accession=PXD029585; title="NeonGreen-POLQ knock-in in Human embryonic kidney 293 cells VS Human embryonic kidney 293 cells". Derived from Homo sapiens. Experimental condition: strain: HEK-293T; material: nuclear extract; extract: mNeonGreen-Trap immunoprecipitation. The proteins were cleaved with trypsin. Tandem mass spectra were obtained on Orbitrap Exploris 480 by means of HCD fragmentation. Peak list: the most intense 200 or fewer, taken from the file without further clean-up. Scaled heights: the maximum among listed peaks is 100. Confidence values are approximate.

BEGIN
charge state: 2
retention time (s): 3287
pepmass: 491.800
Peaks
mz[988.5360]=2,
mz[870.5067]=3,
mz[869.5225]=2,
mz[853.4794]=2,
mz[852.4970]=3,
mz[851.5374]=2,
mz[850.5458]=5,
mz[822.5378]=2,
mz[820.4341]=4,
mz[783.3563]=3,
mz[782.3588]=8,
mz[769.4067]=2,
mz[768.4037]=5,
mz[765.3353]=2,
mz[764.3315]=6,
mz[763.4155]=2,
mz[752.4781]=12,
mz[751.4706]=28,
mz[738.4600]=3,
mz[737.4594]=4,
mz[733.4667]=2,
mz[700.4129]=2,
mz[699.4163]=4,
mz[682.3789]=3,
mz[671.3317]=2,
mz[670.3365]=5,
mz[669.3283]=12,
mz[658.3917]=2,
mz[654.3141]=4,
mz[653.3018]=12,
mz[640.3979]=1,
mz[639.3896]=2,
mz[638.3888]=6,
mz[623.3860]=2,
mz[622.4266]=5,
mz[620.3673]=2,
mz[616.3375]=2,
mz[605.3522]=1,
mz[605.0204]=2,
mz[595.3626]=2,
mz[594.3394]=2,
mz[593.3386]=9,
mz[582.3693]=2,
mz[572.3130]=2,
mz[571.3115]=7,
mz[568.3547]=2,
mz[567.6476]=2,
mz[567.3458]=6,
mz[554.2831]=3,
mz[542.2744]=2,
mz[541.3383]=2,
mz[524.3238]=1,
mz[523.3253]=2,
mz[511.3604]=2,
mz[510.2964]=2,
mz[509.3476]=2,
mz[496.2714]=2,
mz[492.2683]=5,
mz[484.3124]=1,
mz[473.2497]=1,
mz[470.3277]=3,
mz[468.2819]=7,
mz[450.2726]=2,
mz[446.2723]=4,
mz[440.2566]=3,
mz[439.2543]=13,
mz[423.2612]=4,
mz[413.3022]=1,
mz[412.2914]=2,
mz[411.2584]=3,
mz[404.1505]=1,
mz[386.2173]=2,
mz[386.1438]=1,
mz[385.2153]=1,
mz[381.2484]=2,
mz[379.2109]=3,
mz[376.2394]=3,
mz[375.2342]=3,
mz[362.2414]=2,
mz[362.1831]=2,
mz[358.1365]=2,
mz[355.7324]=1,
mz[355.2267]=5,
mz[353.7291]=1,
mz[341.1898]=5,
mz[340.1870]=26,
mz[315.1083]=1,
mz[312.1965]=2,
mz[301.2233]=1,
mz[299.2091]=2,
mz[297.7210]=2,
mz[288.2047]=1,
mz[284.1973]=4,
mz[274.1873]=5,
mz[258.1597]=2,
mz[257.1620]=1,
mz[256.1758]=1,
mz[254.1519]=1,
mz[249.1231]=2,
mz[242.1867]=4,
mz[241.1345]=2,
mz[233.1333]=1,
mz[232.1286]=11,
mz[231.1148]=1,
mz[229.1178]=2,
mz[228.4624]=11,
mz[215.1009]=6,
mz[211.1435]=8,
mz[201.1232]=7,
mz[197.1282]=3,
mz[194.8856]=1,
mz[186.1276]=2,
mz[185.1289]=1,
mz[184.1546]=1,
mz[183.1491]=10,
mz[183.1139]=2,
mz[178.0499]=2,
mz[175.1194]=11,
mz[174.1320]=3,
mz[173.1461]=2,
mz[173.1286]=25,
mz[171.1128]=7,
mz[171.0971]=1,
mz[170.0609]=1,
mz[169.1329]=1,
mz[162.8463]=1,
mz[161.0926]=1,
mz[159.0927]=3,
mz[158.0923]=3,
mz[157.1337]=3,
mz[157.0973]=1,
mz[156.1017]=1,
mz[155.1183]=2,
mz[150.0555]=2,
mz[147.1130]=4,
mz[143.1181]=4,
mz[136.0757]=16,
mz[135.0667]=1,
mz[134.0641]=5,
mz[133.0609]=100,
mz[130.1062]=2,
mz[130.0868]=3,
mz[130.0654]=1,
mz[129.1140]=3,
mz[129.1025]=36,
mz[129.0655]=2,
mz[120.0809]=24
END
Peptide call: LGLKPLEVN (prob. 0.99)
Mods: none; Chemical formula: C45H79N11O13; Calculated mass: 981.5859 Da; Explained intensity: 39%; Cleavages seen: 8 of 8; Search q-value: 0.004; Source protein: U4/U6.U5 tri-snRNP-associated protein 1 (SART1, O43290); Residues: 130-138; Observed mass: 981.585 Da; Specificity: one end was not made by the enzyme; Order taken from the database: none
Ions assigned: 133.06: y1 | 232.13: y2 | 571.31: y5 | 699.42: y6 | 869.52: y8 | 171.11: b2 | 284.20: b3 | 412.29: b4 | 509.35: b5 | 622.43: b6 | 751.47: b7 | 850.55: b8 | 215.10: y2-17 | 554.28: y5-17 | 682.38: y6-17 | 852.50: y8-17 | 733.47: b7-18 | 143.12: a2 | 299.21: int(GLK) | 340.19: int(PLE) | 439.25: int(PLEV) | 468.28: int(KPLE) | 134.06: y1 M+1 | 135.07: y1 M+2 | 233.13: y2 M+1 | 341.19: int(PLE) M+1 | 440.26: int(PLEV) M+1 | 572.31: y5 M+1 | 752.48: b7 M+1